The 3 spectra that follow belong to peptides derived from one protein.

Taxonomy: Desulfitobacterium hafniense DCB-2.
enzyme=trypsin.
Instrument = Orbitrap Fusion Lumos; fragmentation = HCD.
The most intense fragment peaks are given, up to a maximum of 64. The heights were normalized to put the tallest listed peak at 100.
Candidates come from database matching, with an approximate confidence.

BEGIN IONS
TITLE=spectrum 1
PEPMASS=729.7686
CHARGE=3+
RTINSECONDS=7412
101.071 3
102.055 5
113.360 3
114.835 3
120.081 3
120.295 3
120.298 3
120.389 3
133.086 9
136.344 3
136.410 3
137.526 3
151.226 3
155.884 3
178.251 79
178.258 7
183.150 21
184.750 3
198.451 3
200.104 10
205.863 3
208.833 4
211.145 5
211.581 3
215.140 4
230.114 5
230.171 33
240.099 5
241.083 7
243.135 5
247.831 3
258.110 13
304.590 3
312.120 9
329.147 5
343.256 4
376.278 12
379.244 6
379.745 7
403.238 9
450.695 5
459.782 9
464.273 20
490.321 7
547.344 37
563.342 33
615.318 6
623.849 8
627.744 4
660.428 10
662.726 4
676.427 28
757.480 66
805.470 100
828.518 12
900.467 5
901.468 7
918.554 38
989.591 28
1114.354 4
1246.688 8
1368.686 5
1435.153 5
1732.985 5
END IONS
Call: (tmt)-YAVLELAQELAPIGNK(tmt)
Posterior probability: 0.99
Not ruled out: nothing close
Matched peaks: imm(Q) (101.071); imm(E) (102.055); PI-CO internal (183.150); AQ internal (200.104); PI internal (211.145); LE-CO internal (215.140); QE-CO internal (230.114); intact tag (230.171); QE-H2O internal (240.099); LE internal (243.135); QE internal (258.110); AQE internal (329.147); y1 (376.278); y5^2 (379.244); b2 (464.273); y2 (490.321); y3 (547.344); b3 (563.342); y4 (660.428); b4 (676.427); y5 (757.480); b5 (805.470); y6 (828.518); b6 (918.554); b7 (989.591); b9 (1246.688)

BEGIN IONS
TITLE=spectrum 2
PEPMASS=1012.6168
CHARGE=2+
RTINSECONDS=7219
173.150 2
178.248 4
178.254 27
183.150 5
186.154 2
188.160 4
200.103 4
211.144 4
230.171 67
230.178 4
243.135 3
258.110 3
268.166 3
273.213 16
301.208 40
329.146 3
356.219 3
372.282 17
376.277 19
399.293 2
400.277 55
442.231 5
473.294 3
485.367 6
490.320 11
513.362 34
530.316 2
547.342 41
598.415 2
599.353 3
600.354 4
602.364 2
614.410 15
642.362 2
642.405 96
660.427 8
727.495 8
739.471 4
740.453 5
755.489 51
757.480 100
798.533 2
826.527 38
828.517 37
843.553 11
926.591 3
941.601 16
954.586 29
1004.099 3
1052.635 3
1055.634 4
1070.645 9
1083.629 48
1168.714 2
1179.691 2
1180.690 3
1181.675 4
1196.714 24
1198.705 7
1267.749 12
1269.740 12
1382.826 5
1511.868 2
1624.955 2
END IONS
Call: (tmt)-AVLELAQELAPIGNK(tmt)
Posterior probability: 0.99
Not ruled out: nothing close
Matched peaks: PI-CO internal (183.150); AQ internal (200.103); PI internal (211.144); intact tag (230.171); LE internal (243.135); QE internal (258.110); PIG internal (268.166); a1 (273.213); b1 (301.208); AQE internal (329.146); LEL internal (356.219); a2 (372.282); y1 (376.277); b2 (400.277); ELAQ internal (442.231); y2-NH3 (473.294); a3 (485.367); y2 (490.320); b3 (513.362); y3-NH3 (530.316); y3 (547.342); a4 (614.410); b4 (642.405); y4 (660.427); a5 (727.495); y5-NH3 (740.453); b5 (755.489); y5 (757.480); a6 (798.533); b6 (826.527); y6 (828.517); a7 (926.591); y7 (941.601); b7 (954.586); prec-NH3^2 (1004.099); y8-H2O (1052.635); a8 (1055.634); y8 (1070.645); b8 (1083.629); a9 (1168.714); b9-NH3 (1179.691); y9-H2O (1180.690); y9-NH3 (1181.675); b9 (1196.714); y9 (1198.705); b10 (1267.749); y10 (1269.740); y11 (1382.826); y12 (1511.868); y13 (1624.955)

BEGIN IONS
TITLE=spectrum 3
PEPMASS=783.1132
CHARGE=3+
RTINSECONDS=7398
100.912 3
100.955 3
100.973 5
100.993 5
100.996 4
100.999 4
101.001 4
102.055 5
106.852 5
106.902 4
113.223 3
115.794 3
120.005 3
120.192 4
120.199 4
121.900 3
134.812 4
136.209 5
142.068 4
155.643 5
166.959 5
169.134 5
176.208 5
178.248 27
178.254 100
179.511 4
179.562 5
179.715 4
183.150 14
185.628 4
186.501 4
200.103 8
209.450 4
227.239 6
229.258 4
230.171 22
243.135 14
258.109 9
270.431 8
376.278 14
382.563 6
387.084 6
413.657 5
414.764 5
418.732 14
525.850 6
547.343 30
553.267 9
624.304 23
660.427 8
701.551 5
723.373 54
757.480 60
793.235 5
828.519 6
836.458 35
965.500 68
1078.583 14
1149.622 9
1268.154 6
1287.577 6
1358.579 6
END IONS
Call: (tmt)-C(cam)YAVLELAQELAPIGNK(tmt)
Posterior probability: 0.99
Not ruled out: nothing close
Matched peaks: imm(E) (102.055); AQ internal (200.103); intact tag (230.171); LE internal (243.135); QE internal (258.109); y1 (376.278); y6^2 (414.764); y3 (547.343); b2 (553.267); b3 (624.304); y4 (660.427); b4 (723.373); y5 (757.480); y6 (828.519); b5 (836.458); b6 (965.500); b7 (1078.583); b8 (1149.622)

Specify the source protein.
Formiminotransferase-cyclodeaminase (Dhaf_3495, B8FQ52).

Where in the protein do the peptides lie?
CYAVLELAQELAPIGNK (129-145), YAVLELAQELAPIGNK (130-145), AVLELAQELAPIGNK (131-145).

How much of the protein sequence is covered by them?
The protein has 211 residues and they cover 17 of them (8%).